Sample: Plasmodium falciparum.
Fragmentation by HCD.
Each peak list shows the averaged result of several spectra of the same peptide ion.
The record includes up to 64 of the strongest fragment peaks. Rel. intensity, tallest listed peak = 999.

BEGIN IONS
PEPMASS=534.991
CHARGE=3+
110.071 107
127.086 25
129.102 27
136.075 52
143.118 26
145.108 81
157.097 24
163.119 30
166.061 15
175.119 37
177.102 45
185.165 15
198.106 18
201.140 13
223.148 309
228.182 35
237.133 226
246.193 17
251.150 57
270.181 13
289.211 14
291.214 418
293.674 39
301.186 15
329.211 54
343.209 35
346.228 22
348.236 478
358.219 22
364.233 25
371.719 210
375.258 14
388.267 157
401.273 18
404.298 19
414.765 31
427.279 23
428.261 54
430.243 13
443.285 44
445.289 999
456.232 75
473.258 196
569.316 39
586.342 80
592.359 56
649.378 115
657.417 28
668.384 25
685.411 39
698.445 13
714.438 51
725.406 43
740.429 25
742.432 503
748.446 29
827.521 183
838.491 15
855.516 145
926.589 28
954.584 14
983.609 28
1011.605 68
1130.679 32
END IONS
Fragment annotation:
- 291.21: y1
- 348.24: y2
- 445.29: y3
- 223.15: y3++
- 592.36: y4
- 649.38: y5
- 748.45: y6
- 473.26: b3
- 237.13: b3++
- 586.34: b4
- 293.67: b4++
- 685.41: b5
- 343.21: b5++
- 742.43: b6
- 371.72: b6++
- 855.52: b7
- 428.26: b7++
- 954.58: b8
- 1011.61: b9
- 427.28: y3-H2O
- 456.23: b3-NH3
- 569.32: b4-NH3
- 668.38: b5-NH3
- 725.41: b6-NH3
- 838.49: b7-NH3
- 657.42: a5
- 714.44: a6
- 827.52: a7
- 926.59: a8
- 983.61: a9
- 129.10: internal VG-CO
- 157.10: internal VG
- 270.18: internal IVG
- 145.11: whole tag
Putative IDs:
1. [+144.1021]-RGDIVGIVGFPGK[+144.1021]	very strong, 99%
PTMs: an iTRAQ 4-plex tag on the N-terminus and an iTRAQ 4-plex tag on K13; Matched intensity: 82%